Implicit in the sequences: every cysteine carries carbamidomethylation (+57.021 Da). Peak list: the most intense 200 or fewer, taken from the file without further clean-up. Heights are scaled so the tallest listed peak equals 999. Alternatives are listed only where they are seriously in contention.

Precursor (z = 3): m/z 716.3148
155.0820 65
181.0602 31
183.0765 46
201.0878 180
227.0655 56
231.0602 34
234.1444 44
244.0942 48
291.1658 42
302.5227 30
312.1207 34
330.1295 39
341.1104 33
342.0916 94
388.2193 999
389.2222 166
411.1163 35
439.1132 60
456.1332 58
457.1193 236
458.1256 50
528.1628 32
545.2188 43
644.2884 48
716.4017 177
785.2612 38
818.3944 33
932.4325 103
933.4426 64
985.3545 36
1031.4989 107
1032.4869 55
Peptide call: QDDDAEEAEIVDEGKDPGSK (90%)
Elemental formula: C86H135N23O41
Theoretical neutral mass: 2145.9186 Da
Matched intensity: 81%
Cleavages seen: 6 of 19
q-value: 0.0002
Measured neutral mass: 2145.923 Da
Order not fixed by the main ion series: Q1-D2, D3-I10, D12-D16, S19-K20
Fragment assignments: y4 (388.2193), b4-NH3 (457.1193), int. AE (201.0878), y4 isotope (389.2222), y10 (1031.4989), y9 (932.4325), b3-NH3 (342.0916), int. PG (155.0820), y9 isotope (933.4426), b4-H2O (456.1332), b2-NH3 (227.0655), b4-NH3 isotope (458.1256), b2 (244.0942), int. AE-H2O (183.0765), y2 (234.1444), y3 (291.1658), int. AEE (330.1295), b7-H2O (785.2612), int. DD (231.0602), int. AEE-H2O (312.1207), b3-H2O (341.1104)

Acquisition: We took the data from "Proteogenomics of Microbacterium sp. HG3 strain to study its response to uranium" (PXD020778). The sample was obtained from Microbacterium sp. Sample conditions: strain: HG3. Protein digestion was performed with trypsin. MS instrument: Q Exactive HF.